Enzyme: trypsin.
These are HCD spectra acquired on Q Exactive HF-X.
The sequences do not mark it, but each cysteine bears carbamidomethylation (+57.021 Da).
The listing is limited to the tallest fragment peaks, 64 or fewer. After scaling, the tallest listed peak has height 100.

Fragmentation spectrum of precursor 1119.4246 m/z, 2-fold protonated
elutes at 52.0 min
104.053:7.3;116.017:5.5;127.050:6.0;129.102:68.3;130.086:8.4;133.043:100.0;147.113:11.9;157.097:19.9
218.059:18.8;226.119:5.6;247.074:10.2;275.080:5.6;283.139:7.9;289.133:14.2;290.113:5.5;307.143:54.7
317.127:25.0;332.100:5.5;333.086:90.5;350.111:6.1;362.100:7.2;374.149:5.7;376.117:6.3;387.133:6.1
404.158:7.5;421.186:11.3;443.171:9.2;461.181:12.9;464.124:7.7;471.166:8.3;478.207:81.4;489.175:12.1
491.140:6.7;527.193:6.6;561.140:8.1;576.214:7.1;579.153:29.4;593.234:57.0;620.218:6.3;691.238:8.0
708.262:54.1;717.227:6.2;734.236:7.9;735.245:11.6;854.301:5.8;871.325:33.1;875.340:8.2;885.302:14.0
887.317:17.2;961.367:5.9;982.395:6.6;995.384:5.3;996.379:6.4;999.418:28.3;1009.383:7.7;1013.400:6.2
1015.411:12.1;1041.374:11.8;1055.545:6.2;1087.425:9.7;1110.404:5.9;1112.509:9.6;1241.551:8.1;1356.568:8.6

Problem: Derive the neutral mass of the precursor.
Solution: 2236.835 Da = 2 × (m/z − 1.00728).

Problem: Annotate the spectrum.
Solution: y1 +K (147.113), y2 +C (307.143), y3 +N (421.186), y4 +G (478.207), y5 +D (593.234), y6 +D (708.262), y7 +Y (871.325), y8 +K (999.418), y9 +I (1112.509), y10 +E (1241.551), y11 +D (1356.568), y14++ +MDM[Oxidation] (875.340), y16++ +GD (961.367), y17++ +C (1041.374), b2 +GV (157.097), b3 +C (317.127), b4 +G (374.149), b5 +D (489.175), b6 +M (620.218), b7 +D (735.245), y1-NH3 (130.086), y2-NH3 (290.113), y3-NH3 (404.158), y4-NH3 (461.181), y5-NH3 (576.214), y6-NH3 (691.238), y7-NH3 (854.301), y8-NH3 (982.395), y17-CH4SO++ (1009.383), b5-H2O (471.166), b7-H2O (717.227), a2 (129.102), a3 (289.133), precursor-CH4SO++ (1087.425), internal-CG (218.059), internal-DM (247.074), internal-NC (275.080), internal-GNC (332.100), internal-CGD (333.086), internal-DMD (362.100), internal-CGDM (464.124), immonium M (104.053), immonium C(cam) (133.043)

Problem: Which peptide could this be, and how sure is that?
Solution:
1. GVCGDMDM[Oxidation]DEIKYDDGNCK 0.99

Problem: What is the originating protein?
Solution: Receptor-like protein kinase FERONIA (FER, Q9SCZ4), residues 823 to 841; number of other genes with the same peptide: 4.

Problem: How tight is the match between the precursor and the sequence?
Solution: The calculated m/z comes out at 1119.4263, for an error of -1.5 ppm.

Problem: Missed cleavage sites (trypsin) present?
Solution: Yes, 1; the enzyme did not cut after K12.

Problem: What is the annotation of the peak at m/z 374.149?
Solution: m/z 374.149 = b4; the first 4 residues (GVCG), charge 1+.